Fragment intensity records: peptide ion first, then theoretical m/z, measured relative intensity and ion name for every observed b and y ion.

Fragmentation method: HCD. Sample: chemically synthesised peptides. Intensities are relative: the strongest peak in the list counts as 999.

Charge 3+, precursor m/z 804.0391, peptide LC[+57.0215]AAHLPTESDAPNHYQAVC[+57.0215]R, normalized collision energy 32
175.1190	109	y1
274.1220	172	b2
335.1496	94	y2
345.1591	172	b3
416.1962	94	b4
434.2180	47	y3
467.2216	203	y7++
505.2551	156	y4
524.2431	78	y8++
553.2551	500	b5
572.7695	328	y9++
598.2742	62	b11++
608.2880	406	y10++
633.3137	297	y5
666.3392	546	b6
709.3175	78	y12++
773.8388	78	y13++
796.3770	468	y6
824.3626	94	y14++
872.8890	999	y15++
889.4017	47	b16++
929.4310	328	y16++
933.4360	172	y7
953.4310	31	b17++
993.4822	47	b9
997.9605	78	y17++
1033.4790	47	y18++
1038.4838	31	b19++
1047.4789	156	y8
1068.9976	62	y19++
1144.5316	453	y9
1195.5413	125	b11
1215.5687	203	y10
1266.5784	109	b12
1330.5957	31	y11
1417.6277	78	y12
1477.6740	47	b14
1744.7708	140	y15

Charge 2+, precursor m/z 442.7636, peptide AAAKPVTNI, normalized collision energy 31
132.1019	729	y1
143.0815	999	b2
214.1186	180	b3
246.1448	300	y2
342.2136	300	b4
347.1925	160	y3
407.2451	50	y8++
439.2664	100	b5
538.3348	490	b6
543.3137	589	y5
639.3824	410	b7
671.4086	170	y6
742.4457	420	y7
753.4254	330	b8
813.4828	100	y8

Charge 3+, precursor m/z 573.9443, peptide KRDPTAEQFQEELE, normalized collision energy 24
148.0604	380	y1
261.1445	190	y2
400.2303	20	b3
463.7382	20	b8++
537.2723	60	b9++
601.3016	160	b10++
665.8229	230	b11++
730.3442	999	b12++
786.8863	519	b13++

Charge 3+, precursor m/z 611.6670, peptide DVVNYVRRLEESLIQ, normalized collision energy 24
147.0764	300	y1
260.1605	40	y2
730.8782	30	b12++
787.4203	370	b13++
809.9492	20	y13++
843.9623	999	b14++

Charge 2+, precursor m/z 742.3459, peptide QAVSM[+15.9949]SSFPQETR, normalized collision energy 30
175.1190	90	y1
200.1030	280	b2
276.1666	210	y2
299.1714	350	b3
405.2092	50	y3
549.7479	40	y9++
630.3206	999	y5
777.3890	340	y6
864.4210	320	y7
951.4531	719	y8
1098.4884	150	y9
1185.5205	430	y10
1284.5889	190	y11

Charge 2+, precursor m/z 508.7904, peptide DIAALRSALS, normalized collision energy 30
106.0499	111	y1
219.1339	74	y2
229.1183	382	b2
300.1554	173	b3
371.1925	49	b4
533.3042	99	y5
640.3777	25	b6
646.3882	210	y6
717.4254	321	y7
727.4097	25	b7
788.4625	999	y8
798.4468	259	b8
911.5309	99	b9

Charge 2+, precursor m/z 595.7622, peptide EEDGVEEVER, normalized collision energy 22
175.1190	60	y1
259.0925	140	b2
304.1616	140	y2
374.1194	20	b3
380.6954	20	y6++
403.2299	150	y3
409.2061	10	y7++
431.1409	20	b4
466.7196	100	y8++
530.2093	70	b5
531.2409	20	y9++
532.2725	280	y4
659.2519	20	b6
661.3151	999	y5
760.3835	80	y6
817.4050	120	y7
932.4319	250	y8

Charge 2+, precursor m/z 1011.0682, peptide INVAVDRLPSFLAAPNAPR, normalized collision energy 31
175.1190	80	y1
228.1343	200	b2
272.1717	90	y2
327.2027	110	b3
343.2088	70	y3
398.2398	80	b4
497.3082	50	b5
554.3045	140	y5
606.8404	30	b11++
625.3416	70	y6
696.3787	60	y7
705.4042	999	y13++
762.9177	40	y14++
768.4363	120	b7
809.4628	40	y8
812.4519	30	y15++
881.5203	70	b8
1043.5632	30	y10
1140.6160	420	y11
1253.7001	170	y12
1396.7947	90	b13
1467.8318	180	b14
1678.9275	80	b16
1749.9646	50	b17

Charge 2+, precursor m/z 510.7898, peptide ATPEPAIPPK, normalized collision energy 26
147.1128	20	y1
173.0921	120	b2
244.1656	10	y2
311.6998	60	y6++
341.2183	200	y3
424.7475	999	y8++
475.2713	20	y9++
622.3923	380	y6
680.3614	20	b7
751.4349	20	y7
848.4876	320	y8